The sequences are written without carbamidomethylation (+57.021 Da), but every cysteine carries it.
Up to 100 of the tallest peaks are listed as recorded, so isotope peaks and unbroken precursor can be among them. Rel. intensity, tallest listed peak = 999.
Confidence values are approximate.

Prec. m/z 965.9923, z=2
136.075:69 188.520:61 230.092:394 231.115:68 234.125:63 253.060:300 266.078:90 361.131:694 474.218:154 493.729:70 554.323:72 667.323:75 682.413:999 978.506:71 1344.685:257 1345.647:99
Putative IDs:
1. (carb)-WMILGPMDYVPPIEVK (confidence 0.40)
2. something unlisted (confidence 0.60)
Measured neutral mass: 1929.970 Da
Marked peaks: immonium Y (136.075) | b1 (230.092) | b2 (361.131) | b3 (474.218) | y6 (682.413) | y12 (1344.685)

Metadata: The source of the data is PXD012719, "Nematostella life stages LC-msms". The sample was sourced from Nematostella vectensis. The digest was prepared with trypsin. Measurements were performed with Q Exactive as the instrument. These are deconvoluted peaks, so an ion of higher charge, the precursor included, can appear at its 1+ m/z.